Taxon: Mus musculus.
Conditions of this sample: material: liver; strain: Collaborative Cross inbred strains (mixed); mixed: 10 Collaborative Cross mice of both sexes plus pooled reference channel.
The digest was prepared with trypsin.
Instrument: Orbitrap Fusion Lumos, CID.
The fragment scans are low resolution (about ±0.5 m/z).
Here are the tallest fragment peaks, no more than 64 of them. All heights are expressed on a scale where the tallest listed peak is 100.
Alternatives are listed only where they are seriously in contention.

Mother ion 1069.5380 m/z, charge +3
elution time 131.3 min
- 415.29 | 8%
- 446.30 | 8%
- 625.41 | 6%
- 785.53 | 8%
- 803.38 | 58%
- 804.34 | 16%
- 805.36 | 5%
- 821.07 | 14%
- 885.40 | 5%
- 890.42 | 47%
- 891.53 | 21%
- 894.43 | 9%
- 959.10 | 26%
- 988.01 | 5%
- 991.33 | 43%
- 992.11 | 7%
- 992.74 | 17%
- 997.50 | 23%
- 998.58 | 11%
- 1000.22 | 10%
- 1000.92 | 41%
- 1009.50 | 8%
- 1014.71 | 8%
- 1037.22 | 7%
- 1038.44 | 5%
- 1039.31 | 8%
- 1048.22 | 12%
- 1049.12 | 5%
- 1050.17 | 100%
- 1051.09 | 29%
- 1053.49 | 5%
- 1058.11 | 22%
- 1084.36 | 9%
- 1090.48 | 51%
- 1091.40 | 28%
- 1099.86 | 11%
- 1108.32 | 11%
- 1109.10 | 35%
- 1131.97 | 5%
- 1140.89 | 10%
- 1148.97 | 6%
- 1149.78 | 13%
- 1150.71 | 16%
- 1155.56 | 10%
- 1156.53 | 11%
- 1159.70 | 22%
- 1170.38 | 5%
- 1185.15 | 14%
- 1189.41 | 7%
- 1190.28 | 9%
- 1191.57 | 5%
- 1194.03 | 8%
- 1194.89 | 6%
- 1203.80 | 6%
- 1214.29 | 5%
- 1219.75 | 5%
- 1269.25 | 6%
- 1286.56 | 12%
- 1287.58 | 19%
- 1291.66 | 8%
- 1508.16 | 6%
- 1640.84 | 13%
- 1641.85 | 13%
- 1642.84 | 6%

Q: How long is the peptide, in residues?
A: A total of 25 residues.

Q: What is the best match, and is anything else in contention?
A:
1. [TMT6plex]-GQPLC[Carbamidomethyl]VLSAMK[Biotin]M[Oxidation]ETVVTSPMEGTIR [high, 85%]

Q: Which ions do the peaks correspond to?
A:
m/z 446.30: y4
m/z 803.38: y7
m/z 890.42: y8
m/z 991.33: y9
m/z 1090.48: y10
m/z 1291.66: y21++
m/z 415.29: b2
m/z 625.41: b4
m/z 997.50: b7
m/z 1155.56: b9
m/z 1286.56: b10
m/z 1640.84: b11
m/z 821.07: b11++
m/z 894.43: b12++
m/z 959.10: b13++
m/z 1009.50: b14++
m/z 1108.32: b16++
m/z 885.40: b12-H2O++
m/z 1050.17: b15-H2O++
m/z 1000.92: b14-H2O++ or b14-NH3++
m/z 804.34: y7 M+1
m/z 891.53: y8 M+1
m/z 998.58: b7 M+1
m/z 1091.40: y10 M+1
m/z 1641.85: b11 M+1

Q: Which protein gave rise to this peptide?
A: Pyruvate carboxylase, mitochondrial (Pc, Q05920), residues 1134 to 1158; it is shared, with other genes numbering 1.

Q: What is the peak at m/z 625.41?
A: It is b4 at m/z 625.41: the first 4 residues (GQPL), charge 1+.

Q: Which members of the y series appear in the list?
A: y4, y7, y8, y9, y10 and y21.

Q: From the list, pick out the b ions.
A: b2, b4, b7, b9, b10, b11, b12, b13, b14 and b16.